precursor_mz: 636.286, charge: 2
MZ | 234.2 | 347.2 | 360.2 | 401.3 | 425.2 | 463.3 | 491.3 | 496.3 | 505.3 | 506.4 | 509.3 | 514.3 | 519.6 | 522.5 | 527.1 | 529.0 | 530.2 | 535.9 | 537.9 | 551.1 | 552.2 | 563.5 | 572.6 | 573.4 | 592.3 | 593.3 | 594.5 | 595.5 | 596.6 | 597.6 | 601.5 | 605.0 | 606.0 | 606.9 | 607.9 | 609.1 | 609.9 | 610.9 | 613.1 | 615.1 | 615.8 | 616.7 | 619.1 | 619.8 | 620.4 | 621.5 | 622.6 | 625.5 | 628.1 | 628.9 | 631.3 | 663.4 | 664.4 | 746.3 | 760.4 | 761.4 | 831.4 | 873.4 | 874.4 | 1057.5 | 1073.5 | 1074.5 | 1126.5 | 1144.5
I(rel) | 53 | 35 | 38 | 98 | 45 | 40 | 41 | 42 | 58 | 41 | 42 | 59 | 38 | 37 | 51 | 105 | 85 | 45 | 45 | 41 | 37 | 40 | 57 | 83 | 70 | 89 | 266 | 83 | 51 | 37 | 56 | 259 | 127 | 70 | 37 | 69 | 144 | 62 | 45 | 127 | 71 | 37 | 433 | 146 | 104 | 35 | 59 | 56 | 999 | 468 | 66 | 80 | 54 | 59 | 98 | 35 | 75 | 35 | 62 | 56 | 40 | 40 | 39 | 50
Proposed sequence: QSMDM[+15.9949]GTSALSK
Probability correct: 75%
Alternative assignments: QSM[+15.9949]DMGTSALSK (prob. 25%)
The doubt is over which residue is modified.
Observed mass: 1270.557 Da
Peak labels (best match): y2 (234.2), y4-NH3 (401.3), y5 (505.3), y10^2 (529.0), b5-NH3 (592.3), b5 (609.1), prec-NH3^2 (628.1), y7 (663.4), y11-NH3 (1126.5)

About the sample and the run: Sample conditions: run type: standard; material: synthetic tryptic peptide pool. Instrument = Orbitrap Fusion ETD; fragmentation = CID. Fragment tolerance: 0.5 m/z. The peptides are synthetic standards.